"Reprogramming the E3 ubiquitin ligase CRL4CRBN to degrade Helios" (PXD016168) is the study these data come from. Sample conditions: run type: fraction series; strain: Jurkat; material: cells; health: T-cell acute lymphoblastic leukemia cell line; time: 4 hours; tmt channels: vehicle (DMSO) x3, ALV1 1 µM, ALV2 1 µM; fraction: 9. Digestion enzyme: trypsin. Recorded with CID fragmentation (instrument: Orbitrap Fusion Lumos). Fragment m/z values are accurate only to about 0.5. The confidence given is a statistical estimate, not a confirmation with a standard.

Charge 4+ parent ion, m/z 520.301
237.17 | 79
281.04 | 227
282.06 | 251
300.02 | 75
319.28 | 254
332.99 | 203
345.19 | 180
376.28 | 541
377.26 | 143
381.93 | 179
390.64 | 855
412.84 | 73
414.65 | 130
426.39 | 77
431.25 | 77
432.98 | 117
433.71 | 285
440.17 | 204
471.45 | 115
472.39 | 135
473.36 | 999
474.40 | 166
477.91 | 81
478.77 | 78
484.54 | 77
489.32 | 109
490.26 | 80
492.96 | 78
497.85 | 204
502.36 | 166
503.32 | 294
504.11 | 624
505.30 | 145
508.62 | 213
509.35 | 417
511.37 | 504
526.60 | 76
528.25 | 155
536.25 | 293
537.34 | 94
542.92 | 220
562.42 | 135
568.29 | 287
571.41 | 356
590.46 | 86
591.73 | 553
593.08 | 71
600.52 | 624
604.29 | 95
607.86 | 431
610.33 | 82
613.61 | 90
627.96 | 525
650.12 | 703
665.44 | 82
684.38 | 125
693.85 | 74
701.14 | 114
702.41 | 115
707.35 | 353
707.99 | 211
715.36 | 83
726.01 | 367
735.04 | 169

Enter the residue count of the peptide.
A total of 14 residues.

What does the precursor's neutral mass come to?
2077.175 Da; that is (m/z − 1.00728) times 4.

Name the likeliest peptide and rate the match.
(+229.16)-LQGHDVDFLITHPK(+229.16)
Assignment confidence: almost certain

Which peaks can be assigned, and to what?
mz,ion
237.17,y2^2
376.28,y1
377.26,y1 iso1
390.64,b5^2
412.84,y5^2
471.45,b2
473.36,y2
474.40,y2 iso1
497.85,b7^2
528.25,b3
542.92,y7^2
571.41,b8^2
600.52,y8^2
610.33,y3
627.96,b9^2
650.12,y9^2
665.44,b4
684.38,b10^2
707.35,y10^2
735.04,b11^2

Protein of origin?
DNA-directed DNA/RNA polymerase mu (POLM, Q9NP87), residues 326 to 339.